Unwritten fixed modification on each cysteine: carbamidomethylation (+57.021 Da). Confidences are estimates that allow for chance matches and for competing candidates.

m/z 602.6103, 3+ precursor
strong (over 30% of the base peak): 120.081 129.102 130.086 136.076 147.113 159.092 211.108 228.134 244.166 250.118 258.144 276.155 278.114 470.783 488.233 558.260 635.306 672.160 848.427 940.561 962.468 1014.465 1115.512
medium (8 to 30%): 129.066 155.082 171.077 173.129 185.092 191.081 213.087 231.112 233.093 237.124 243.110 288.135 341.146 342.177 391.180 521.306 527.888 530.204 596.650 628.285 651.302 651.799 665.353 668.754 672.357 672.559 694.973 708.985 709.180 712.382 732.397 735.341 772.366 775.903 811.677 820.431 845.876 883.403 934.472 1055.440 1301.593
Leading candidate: VQNYWTNQHFPDEK
Confidence in the match: high, 99%
Other possibilities: none found
Precursor error: -4.3 ppm; Bond coverage: 11 of 13; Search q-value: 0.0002; Protein match: Serine/threonine-protein kinase TOR (LOC113507623, A0A7E5WZH8); Organism: Trichoplusia ni; Precursor neutral mass: 1804.809 Da
Annotation:
120.08 immonium F
129.10 y1-H2O
130.09 y1-NH3
136.08 immonium Y
147.11 y1
159.09 immonium W
185.09 internal PD-CO
211.11 b2-NH3
213.09 internal PD
228.13 b2
243.11 internal QN
250.12 internal NY-CO
258.14 y2-H2O
276.16 y2
278.11 internal NY
288.14 internal WT
342.18 b3
391.18 y3
488.23 y4
558.26 y9++
635.31 y5
651.30 y10++
651.80 y10++ isotope
772.37 y6
883.40 y7-NH3
1014.47 y8
1115.51 y9
1301.59 y10

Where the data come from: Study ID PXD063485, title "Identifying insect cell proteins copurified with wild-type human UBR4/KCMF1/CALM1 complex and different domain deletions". Species sampled: Trichoplusia ni. Peptides were generated by digestion with trypsin. Which instrument and fragmentation? Orbitrap Exploris 480 and HCD.